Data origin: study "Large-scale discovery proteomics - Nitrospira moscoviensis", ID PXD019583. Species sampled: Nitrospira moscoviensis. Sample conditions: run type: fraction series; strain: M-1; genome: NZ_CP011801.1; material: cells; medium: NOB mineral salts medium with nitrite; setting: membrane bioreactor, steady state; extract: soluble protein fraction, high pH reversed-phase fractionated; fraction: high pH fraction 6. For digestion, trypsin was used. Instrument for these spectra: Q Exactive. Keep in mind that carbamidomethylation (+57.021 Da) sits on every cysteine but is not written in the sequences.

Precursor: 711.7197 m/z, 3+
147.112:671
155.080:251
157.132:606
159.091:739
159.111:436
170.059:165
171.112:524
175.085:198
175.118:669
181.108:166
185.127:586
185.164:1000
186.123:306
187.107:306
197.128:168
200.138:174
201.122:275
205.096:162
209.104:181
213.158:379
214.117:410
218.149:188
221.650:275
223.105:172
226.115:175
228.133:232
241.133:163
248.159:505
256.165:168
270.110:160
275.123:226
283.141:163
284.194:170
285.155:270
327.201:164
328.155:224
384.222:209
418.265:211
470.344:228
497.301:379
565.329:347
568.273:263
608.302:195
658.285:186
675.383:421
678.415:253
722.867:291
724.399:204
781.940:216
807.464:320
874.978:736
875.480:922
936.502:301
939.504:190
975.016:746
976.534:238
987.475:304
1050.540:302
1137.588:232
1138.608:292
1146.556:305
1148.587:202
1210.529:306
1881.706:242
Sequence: LAAEWNVAIGDRIPVQAGPR
How sure: fairly confident
Could also be: none in contention
Elemental formula: C95H153N29O27
Protein match: Putative ABC transporter, permease component (NITMOv2_0969, A0A0K2G8X3)
Precursor neutral mass: 2132.137 Da
Matched peaks: a2 at 157.132, immonium W at 159.091, y1 at 175.118, b2 at 185.127, internal AGP at 226.115, b3 at 256.165, internal NVA at 285.155, y9(2+) at 497.301, y13(2+) at 675.383, y7 at 724.399, y15(2+) at 781.940, y16(2+) at 874.978, y16(2+) iso1 at 875.480, y17(2+) at 939.504, y18(2+) at 975.016
Looks chimeric with: LGLSNEELFAVTK (2+, m/z 710.88): y1 at 147.112, b2 at 171.112, y2 at 248.159, b3 at 284.194, y4 at 418.265, y5 at 565.329, y6 at 678.415, y8 at 936.502, y9 at 1050.540